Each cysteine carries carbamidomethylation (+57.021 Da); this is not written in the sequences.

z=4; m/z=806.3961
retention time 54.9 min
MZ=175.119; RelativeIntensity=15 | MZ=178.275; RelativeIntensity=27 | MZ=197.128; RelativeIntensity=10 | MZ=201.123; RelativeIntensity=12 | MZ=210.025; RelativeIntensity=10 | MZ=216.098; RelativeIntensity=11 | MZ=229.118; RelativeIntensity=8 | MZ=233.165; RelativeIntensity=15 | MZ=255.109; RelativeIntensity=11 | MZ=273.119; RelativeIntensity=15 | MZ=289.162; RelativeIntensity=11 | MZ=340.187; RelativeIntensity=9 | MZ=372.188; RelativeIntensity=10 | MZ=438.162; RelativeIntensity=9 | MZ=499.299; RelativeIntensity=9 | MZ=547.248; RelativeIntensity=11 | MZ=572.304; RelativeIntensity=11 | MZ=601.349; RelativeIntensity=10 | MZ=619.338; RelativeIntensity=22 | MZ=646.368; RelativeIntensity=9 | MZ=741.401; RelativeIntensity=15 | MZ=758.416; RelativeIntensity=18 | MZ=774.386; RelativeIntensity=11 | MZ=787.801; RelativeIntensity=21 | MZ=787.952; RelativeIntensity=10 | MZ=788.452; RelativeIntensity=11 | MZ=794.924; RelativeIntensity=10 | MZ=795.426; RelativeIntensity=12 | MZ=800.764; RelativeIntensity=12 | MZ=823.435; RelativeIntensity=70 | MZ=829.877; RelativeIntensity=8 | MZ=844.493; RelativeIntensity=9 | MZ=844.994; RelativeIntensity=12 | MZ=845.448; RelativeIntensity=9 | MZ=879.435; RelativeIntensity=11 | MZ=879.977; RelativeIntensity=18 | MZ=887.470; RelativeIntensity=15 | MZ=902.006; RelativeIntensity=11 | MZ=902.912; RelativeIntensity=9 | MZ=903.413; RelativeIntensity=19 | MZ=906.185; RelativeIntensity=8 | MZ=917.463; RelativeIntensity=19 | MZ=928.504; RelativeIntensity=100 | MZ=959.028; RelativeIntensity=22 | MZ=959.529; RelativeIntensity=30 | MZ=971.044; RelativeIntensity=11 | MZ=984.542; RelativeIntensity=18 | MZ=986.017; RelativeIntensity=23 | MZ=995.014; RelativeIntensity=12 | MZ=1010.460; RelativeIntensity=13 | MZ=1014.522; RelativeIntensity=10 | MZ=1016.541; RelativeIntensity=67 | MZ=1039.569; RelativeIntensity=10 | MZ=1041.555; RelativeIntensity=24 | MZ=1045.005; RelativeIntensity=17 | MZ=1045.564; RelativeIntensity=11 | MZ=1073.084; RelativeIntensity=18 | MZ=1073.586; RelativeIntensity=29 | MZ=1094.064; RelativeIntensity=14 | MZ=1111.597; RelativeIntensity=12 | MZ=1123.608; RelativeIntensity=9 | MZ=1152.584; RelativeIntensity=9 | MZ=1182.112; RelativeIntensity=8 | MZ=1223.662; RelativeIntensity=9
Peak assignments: 175.119 = y(1) +R, 794.924 = y(15)^2, 823.435 = y(16)^2 +G, 879.977 = y(17)^2 +I, 928.504 = y(18)^2 +P, 619.338 = y(18)^3, 986.017 = y(19)^2 +D, 1094.064 = y(21)^2 +SQ[Deamidated], 372.188 = b(3)-NH3, 233.165 = a(2), 216.098 = internal-ASG, 795.426 = y(15)^2 M+1
Likeliest peptide: LFQASTMDAASQ[Deamidated]DPIGGLNQASGTSLSEIRR
Confidence: fair
Alternative assignments: LFQ[Deamidated]ASTMDAASQDPIGGLNQASGTSLSEIRR, speculative
Localization is not certain.
Protein: Minichromosome maintenance protein 5 (MCM5, P29496) | Species: Saccharomyces cerevisiae | Precursor neutral mass: 3221.555 Da

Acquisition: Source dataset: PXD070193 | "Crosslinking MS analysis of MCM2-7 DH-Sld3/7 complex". Biological source: Saccharomyces cerevisiae. Conditions of this sample: run type: fraction series; material: purified MCM2-7 double hexamer-Sld3/Sld7 protein complex; treatment: BS3 crosslinking; dose: 5 mM BS3; extract: tryptic peptides, size exclusion enriched crosslinked peptides; fraction: SEC fraction 7. The proteins had been digested by trypsin. Spectra from Orbitrap Fusion Lumos.